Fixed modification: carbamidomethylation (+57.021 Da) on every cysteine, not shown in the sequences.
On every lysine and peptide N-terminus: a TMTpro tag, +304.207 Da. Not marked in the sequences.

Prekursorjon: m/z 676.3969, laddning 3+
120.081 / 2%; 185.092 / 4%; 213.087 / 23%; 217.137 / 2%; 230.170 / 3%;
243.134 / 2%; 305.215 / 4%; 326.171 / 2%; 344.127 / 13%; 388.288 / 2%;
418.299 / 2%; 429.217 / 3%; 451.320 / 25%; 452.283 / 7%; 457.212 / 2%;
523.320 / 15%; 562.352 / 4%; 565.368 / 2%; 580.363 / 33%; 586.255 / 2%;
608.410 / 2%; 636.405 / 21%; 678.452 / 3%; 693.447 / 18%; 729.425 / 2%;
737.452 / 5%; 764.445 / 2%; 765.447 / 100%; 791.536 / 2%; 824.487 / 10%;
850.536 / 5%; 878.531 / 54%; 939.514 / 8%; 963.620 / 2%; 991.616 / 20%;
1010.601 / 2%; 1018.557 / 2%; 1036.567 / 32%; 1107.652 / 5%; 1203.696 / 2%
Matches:
1. FALEILPDMLEK (confident, 99%)
Calculated monoisotopic mass: 2026.1670 Da
Mass error: +0.9 ppm
Backbone bonds with an ion: 11 of 11
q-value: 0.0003
Source protein: Interleukin-1 receptor accessory protein-like 1 (Il1rapl1, P59824)
Protein positions: 429-440
Taxon: Rattus norvegicus
Measured neutral mass: 2026.169 Da
Order not shown by the fragments: none
Fragment ions: [(120.081, "imm F"), (185.092, "PD-CO internal"), (213.087, "PD internal"), (243.134, "LE internal"), (305.215, "cleaved tag"), (326.171, "LPD internal"), (344.127, "PDM internal"), (451.320, "y1"), (452.283, "b1"), (457.212, "LPDM internal"), (523.320, "b2"), (562.352, "y2-H2O"), (580.363, "y2"), (586.255, "PDMLE internal"), (608.410, "a3"), (636.405, "b3"), (693.447, "y3"), (737.452, "a4"), (765.447, "b4"), (824.487, "y4"), (850.536, "a5"), (878.531, "b5"), (939.514, "y5"), (963.620, "a6"), (991.616, "b6"), (1018.557, "y6-H2O"), (1036.567, "y6"), (1203.696, "b8")]
Apparently also in the isolation window: LFLLQPPLAPSGLSLR, charge 3, m/z 676.08; its peaks: b2 565.368, b3 678.452, y7 729.425, b4 791.536, y10 1010.601, y11 1107.652

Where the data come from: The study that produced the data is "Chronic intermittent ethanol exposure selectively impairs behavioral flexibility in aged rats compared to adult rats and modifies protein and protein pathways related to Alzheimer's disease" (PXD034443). Species sampled: Rattus norvegicus. The sample: material: hippocampus; time: young adult (8 weeks old at start); tmt mix: ethanol gavage and water gavage rats; fraction: 10. Cleaved with trypsin. The spectra were recorded on Q Exactive HF.